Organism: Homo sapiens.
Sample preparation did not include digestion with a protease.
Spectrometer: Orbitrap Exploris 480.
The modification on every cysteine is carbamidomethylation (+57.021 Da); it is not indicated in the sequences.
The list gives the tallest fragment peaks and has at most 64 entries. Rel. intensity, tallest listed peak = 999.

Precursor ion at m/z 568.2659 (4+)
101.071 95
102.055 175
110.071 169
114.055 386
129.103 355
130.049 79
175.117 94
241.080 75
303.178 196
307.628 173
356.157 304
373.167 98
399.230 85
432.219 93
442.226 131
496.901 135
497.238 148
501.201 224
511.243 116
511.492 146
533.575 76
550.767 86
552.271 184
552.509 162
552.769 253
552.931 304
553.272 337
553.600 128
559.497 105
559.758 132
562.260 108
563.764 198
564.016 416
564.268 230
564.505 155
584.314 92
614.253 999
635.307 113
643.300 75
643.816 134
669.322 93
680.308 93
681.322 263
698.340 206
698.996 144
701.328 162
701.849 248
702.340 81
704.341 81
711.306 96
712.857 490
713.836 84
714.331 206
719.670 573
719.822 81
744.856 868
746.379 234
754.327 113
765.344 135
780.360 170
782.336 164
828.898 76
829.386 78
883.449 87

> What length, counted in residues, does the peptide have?
It contains 18 residues.

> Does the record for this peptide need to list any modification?
Modified: yes (acetylation on the N-terminus and oxidation on M11).

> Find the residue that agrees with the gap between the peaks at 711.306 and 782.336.
The distance between the peaks is 71.030, which fits the residue mass of alanine (A), 71.037.

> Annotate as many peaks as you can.
101.071 is Q immonium | 102.055 is E immonium | 110.071 is H immonium | 114.055 is b1 | 175.117 is y1 | 303.178 is y2 | 307.628 is b5++ | 356.157 is b6++ | 432.219 is y3 | 442.226 is y6++ | 496.901 is y11+++ | 497.238 is y11+++ isotope | 501.201 is internal DNRD | 511.243 is y16++++ | 511.492 is y16++++ isotope | 552.931 is y13+++ | 563.764 is precursor-H2O++++ | 564.016 is precursor-NH3++++ | 564.268 is precursor-NH3++++ isotope | 614.253 is b5 | 635.307 is y9-NH3++ | 643.300 is y15+++ | 643.816 is y9++ | 681.322 is y16+++ | 701.328 is y10++ | 711.306 is b6 | 719.670 is y17+++ | 744.856 is y11++ | 746.379 is y5 | 754.327 is b13-NH3++ | 780.360 is y12++ | 782.336 is b7 | 828.898 is y13++ | 883.449 is y6

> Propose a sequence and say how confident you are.
(ac)-ADNRDPASDQM(ox)KHWKEQR
Confidence: almost certain, 99%